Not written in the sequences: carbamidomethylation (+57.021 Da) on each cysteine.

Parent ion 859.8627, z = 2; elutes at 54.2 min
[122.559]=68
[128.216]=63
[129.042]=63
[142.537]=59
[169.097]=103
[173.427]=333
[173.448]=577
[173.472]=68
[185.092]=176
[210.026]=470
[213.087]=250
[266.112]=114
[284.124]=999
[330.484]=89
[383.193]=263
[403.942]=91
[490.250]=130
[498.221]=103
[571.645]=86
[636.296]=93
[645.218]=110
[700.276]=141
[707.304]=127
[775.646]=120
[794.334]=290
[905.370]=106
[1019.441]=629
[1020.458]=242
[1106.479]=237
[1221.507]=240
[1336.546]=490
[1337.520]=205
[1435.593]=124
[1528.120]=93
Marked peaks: int. PA (169.097), a2 (185.092), b2 (213.087), b3-H2O (266.112), b3 (284.124), b4 (383.193), y4 (490.250), b5 (498.221), b7 (700.276), y6 (707.304), y7 (794.334), y8-NH3 (905.370), y9 (1019.441), y10 (1106.479), y11 (1221.507), y12 (1336.546), y13 (1435.593)
Assignment: DPAVDDSPQSGCDVEK
Reliability: secure
Chemical formula: C68H107N19O31S
Calculated mass: 1717.7101 Da
Error: +0.4 ppm
Share of listed intensity explained: 62%
Backbone bonds with an ion: 9 of 15
Protein match: Serine/threonine-protein kinase Nek1 (Nek1, P51954)

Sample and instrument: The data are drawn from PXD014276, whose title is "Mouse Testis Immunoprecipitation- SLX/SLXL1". The sample was sourced from Mus musculus. Experimental condition: material: testis lysate; treatment: SLX/SLXL1 antibody immunoprecipitation. Digestion enzyme: trypsin. The experiment used HCD for fragmentation.